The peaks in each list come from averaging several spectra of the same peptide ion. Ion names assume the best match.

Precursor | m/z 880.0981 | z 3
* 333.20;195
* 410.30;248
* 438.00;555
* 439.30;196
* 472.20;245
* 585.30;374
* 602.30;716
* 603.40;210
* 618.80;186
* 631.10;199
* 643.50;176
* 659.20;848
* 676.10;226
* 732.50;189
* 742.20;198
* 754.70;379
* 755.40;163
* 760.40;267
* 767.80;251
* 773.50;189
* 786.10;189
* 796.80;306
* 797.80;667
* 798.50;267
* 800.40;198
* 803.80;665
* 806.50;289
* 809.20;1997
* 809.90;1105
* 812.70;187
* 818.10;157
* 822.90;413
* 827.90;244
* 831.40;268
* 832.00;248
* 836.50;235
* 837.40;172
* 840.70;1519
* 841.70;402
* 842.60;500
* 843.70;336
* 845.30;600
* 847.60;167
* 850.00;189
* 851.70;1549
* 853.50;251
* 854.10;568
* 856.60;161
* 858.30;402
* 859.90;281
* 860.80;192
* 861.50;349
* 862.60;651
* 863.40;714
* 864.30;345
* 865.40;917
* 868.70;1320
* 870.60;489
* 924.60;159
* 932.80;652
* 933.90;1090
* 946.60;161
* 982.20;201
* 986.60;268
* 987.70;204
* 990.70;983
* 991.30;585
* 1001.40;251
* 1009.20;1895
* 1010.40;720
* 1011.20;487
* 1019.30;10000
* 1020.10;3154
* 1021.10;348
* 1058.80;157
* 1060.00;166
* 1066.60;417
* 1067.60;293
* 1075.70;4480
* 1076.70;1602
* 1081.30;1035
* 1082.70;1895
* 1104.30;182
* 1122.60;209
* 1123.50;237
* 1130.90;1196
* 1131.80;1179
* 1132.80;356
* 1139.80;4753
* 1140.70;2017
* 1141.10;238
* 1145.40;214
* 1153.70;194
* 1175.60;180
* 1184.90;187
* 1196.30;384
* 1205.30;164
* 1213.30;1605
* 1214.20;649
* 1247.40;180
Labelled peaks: y17^2 1019.30, y19^2 1139.80, y18^2 1075.70, y20^3 809.20, y20^2 1213.30, y14^2 840.70, y19-H2O^2 or y19-NH3^2 1130.90, y15^2 933.90, y16^2 990.70, b7 659.20, b6 602.30, b16^2 863.40, b6-NH3 585.30, y6 798.50, b5-NH3 472.20, b6 isotope 603.40
Assignment: GGVFQLGNWSELNSVHDHNTIWK
Match probability: 99%
Elemental formula: C119H172N34O35
Matched intensity: 44%
Backbone bonds with an ion: 9 of 22
Source protein: D-amino-acid oxidase (Dao, O35078)
Taxon: Rattus norvegicus
Order not shown by the fragments: G1-V3, S10-H16, H18-K23

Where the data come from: Organism(s): Rattus norvegicus. The spectra were recorded with CID fragmentation. Fragment tolerance: 0.5 m/z.